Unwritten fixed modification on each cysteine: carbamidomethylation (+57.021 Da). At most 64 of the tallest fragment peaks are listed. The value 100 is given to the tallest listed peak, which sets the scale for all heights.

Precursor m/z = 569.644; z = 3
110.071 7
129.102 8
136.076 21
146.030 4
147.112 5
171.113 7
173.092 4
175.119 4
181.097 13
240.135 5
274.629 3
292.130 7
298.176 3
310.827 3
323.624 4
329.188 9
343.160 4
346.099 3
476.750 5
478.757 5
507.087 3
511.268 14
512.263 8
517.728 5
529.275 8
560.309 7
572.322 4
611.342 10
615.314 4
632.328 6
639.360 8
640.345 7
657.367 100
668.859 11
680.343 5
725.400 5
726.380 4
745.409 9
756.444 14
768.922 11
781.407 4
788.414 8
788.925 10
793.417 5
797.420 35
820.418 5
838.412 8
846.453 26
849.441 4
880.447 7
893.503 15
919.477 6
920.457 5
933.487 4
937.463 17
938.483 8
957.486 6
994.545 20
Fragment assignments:
ion	m/z
y1 +K	147.112
y6	560.309
y7 +P	657.367
y7++	329.188
y8 +V	756.444
y9 +H	893.503
y10 +T	994.545
y12++ +NI	611.342
y13++ +D	668.859
y14++ +L	725.400
y15++ +S	768.922
y16++ +G	797.420
b2 +IG	171.113
y1-H2O	129.102
y7-NH3	640.345
y16-H2O++	788.414
b3-H2O	240.135
b9-H2O	933.487
internal LDN	343.160
imm H	110.071
Proposed sequence: IGSLDNITHVPGGGNKK (almost certain)
Chemical formula: C73H123N23O24 | Monoisotopic mass: 1705.9111 Da | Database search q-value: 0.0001 | Neutral mass: 1705.910 Da

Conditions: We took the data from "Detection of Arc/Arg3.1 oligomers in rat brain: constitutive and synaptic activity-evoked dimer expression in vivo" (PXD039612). Species: Rattus norvegicus. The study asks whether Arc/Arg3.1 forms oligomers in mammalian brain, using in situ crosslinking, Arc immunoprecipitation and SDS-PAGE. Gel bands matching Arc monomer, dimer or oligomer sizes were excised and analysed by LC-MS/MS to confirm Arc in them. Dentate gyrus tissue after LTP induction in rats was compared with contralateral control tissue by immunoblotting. Digestion protease: trypsin. The spectra come from Orbitrap Exploris 480, and fragmentation was by HCD.